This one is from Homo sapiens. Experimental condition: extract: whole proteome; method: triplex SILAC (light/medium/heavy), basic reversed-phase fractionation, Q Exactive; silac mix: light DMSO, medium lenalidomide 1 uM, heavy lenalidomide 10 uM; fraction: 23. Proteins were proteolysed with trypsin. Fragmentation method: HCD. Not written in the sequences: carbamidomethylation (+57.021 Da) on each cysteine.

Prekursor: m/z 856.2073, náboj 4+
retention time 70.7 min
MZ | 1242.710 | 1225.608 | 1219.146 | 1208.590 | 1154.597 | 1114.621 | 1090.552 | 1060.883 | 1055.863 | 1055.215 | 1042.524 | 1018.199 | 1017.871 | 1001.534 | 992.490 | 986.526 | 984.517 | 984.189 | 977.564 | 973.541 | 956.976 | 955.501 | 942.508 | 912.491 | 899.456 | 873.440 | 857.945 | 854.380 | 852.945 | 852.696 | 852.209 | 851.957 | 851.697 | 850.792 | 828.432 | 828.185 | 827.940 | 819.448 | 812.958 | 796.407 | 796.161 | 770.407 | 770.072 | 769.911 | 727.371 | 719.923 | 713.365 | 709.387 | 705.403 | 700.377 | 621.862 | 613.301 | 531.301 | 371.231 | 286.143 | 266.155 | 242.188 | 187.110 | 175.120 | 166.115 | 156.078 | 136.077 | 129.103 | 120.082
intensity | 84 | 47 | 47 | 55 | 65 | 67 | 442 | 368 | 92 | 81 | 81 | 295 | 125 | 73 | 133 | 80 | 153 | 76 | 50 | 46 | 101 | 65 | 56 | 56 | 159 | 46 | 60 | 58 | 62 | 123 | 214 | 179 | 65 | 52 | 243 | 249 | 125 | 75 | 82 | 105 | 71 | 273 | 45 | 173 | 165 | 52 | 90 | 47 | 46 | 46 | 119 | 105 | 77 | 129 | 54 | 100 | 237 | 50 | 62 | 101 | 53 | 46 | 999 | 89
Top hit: LKETSENALKKPVADCVISIPSFFTDAERR
Confidence: near certain, 99%
Modifications: only the fixed ones
Molecular formula: C150H245N41O48S
Calculated mass: 3420.7711 Da
Mass error: +8.5 ppm
Share of listed intensity explained: 69%
Bond coverage: 18 of 29
From protein: Heat shock 70 kDa protein 4L (HSPA4L, O95757)
Protein positions: 125-154
Organism: Homo sapiens
Residues whose order the peaks leave open: S5-A8, P12-V13, S19-I20, P21-D26, A27-E28
What each peak is: immonium F = 120.082, y2^2+ = 166.115, y1 = 175.120, b2 = 242.188, y4^2+ = 266.155, internal VAD = 286.143, b3 = 371.231, y4 = 531.301, y10^2+ = 613.301, b11^2+ = 621.862, y12^2+ = 713.365, b13^2+ = 719.923, y19^3+ = 727.371, y13^2+ = 769.911, y20^3+ = 770.072, y13^2+ iso1 = 770.407, b15^2+ = 812.958, y14^2+ = 819.448, y29^4+ = 827.940, y29^4+ iso1 = 828.185, y29^4+ iso2 = 828.432, precursor-H2O^4+ = 851.697, precursor-NH3^4+ = 851.957, precursor-NH3^4+ iso1 = 852.209, b8 = 873.440, y15^2+ = 899.456, b17^2+ = 942.508, y16^2+ = 956.976, y26^3+ = 984.189, y26^3+ iso1 = 984.517, b9 = 986.526, y17^2+ = 992.490, y27^3+ = 1017.871, y27^3+ iso1 = 1018.199, y28^3+ = 1060.883, y19^2+ = 1090.552, b10 = 1114.621, y20^2+ = 1154.597, y10-NH3 = 1208.590, y10 = 1225.608, b11 = 1242.710